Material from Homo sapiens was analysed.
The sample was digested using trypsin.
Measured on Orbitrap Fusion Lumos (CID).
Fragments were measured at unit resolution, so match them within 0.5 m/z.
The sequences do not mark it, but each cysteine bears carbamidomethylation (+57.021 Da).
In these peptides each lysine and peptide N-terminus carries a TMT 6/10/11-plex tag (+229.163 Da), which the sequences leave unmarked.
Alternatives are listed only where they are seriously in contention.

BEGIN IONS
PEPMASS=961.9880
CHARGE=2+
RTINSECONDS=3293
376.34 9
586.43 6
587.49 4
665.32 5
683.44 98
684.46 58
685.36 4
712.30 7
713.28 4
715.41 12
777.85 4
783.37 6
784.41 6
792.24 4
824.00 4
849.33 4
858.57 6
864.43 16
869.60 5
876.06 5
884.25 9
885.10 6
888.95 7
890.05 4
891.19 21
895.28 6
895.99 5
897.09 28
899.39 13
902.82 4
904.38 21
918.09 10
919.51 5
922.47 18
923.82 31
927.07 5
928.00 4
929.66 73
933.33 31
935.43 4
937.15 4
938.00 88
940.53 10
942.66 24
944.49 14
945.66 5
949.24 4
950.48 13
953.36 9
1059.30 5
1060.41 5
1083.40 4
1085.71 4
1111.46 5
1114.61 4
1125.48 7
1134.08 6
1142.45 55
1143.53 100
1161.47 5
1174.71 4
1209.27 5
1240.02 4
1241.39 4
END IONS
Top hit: HSEEAEFT[+79.9663]PPLK
Estimated probability: 90%
Close rivals: HS[+79.9663]EEAEFTPPLK, 5%
Elemental formula: C78[13C]8H134N17[15N]2O28P; Calculated monoisotopic mass: 1921.9592 Da; Precursor error: +1.1 ppm; Matched intensity: 21%; Cleavages seen: 6 of 11; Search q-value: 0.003; Protein: DNA-directed RNA polymerase I subunit RPA43 (POLR1F, Q3B726); Location: 315-326; Organism: Homo sapiens
Fragment assignments (best match): y1 = 376.34; y3 = 586.43; y4 = 683.44; b4 = 712.30; b4 isotope = 713.28; b5 = 783.37; y5 = 864.43; b8-H3PO4 = 1142.45